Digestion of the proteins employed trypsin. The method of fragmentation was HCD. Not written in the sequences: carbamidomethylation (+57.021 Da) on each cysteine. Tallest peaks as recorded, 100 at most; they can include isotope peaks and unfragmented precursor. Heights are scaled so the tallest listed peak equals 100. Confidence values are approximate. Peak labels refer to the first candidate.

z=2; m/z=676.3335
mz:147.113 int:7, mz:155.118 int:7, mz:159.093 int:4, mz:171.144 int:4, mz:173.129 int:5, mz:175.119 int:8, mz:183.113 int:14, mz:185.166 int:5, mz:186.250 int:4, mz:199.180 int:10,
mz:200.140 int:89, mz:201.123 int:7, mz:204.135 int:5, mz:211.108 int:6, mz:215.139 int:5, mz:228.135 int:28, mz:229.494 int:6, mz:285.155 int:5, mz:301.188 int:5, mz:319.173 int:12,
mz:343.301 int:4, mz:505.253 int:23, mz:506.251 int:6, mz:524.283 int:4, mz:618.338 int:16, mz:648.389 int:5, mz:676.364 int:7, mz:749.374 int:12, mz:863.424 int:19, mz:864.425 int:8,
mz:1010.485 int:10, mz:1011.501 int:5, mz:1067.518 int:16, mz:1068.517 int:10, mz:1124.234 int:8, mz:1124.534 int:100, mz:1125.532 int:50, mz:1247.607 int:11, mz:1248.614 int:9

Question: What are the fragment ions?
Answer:
- y1+, 175.12
- y3+, 319.17
- y4+, 505.25
- y5+, 618.34
- y6+, 749.37
- y7+, 863.42
- y8+, 1010.49
- y9+, 1067.52
- y10+, 1124.53
- b2+, 228.14
- b3+, 285.16
- b2-NH3+, 211.11
- a2+, 200.14
- imm W, 159.09
- y7+ 13C, 864.43
- y9+ 13C, 1068.52
- y10+ 13C, 1125.53

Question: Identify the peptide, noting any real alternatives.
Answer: {"NLGGFNMLWSGR": "almost certain"}

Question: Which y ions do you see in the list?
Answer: y1, y3, y4, y5, y6, y7, y8, y9 and y10.

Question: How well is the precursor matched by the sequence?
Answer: The deviation from the calculated m/z of 676.3324 is +1.6 ppm.